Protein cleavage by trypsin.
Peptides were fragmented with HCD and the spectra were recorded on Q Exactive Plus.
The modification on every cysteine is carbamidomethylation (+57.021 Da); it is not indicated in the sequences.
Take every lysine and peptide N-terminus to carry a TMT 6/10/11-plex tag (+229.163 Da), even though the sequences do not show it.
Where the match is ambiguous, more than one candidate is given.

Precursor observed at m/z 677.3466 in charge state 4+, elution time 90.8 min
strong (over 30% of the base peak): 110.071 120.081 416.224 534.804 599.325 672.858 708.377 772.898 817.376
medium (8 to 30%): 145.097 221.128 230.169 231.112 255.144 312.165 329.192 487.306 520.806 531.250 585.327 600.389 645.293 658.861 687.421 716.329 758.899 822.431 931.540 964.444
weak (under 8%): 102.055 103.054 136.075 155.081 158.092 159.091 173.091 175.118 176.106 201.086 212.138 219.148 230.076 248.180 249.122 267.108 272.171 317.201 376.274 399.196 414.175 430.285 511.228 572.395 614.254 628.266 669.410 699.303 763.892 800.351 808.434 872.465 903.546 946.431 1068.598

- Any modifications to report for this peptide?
  No, there is none to report.

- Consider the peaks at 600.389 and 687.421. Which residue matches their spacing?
  Difference 87.032, in line with serine (S) (residue mass 87.032).

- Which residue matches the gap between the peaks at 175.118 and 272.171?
  Between the peaks lies a gap of 97.053, matching proline (P), for which the residue mass is 97.053.

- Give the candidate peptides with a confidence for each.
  {"SLGISPFHEFAEVVFTANDSGPR": "99%"}

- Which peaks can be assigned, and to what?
  175.118 [y1+] | 272.171 [y2+] | 329.192 [y3+] | 416.224 [y4+] | 531.250 [y5+] | 645.293 [y6+] | 716.329 [y7+] | 817.376 [y8+] | 964.444 [y9+] | 317.201 [b1+] | 430.285 [b2+] | 487.306 [b3+] | 600.389 [b4+] | 687.421 [b5+] | 931.540 [b7+] | 1068.598 [b8+] | 534.804 [b8++] | 599.325 [b9++] | 672.858 [b10++] | 708.377 [b11++] | 772.898 [b12++] | 822.431 [b13++] | 158.092 [y1-NH3+] | 255.144 [y2-NH3+] | 312.165 [y3-NH3+] | 399.196 [y4-NH3+] | 628.266 [y6-NH3+] | 699.303 [y7-NH3+] | 800.351 [y8-NH3+] | 946.431 [y9-H2O+] | 669.410 [b5-H2O+] | 763.892 [b12-H2O++] | 572.395 [a4+] | 903.546 [a7+] | 145.097 [int(TA-CO)] | 155.081 [int(GP)] | 173.091 [int(TA)] | 201.086 [int(AE)] | 221.128 [int(FT-CO)] | 230.076 [int(ND)] | 231.112 [int(FT-H2O)] | 249.122 [int(FT)] | 267.108 [int(HE)] | 414.175 [int(FHE)] | 511.228 [int(PFHE)] | 102.055 [immonium E] | 110.071 [immonium H] | 120.081 [immonium F] | 230.169 [intact tag]

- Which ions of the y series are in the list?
  y1, y2, y3, y4, y5, y6, y7, y8 and y9.

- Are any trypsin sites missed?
  No site was missed.

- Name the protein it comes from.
  Transthyretin (TTR, O46375, Bos taurus), residues 101 to 123.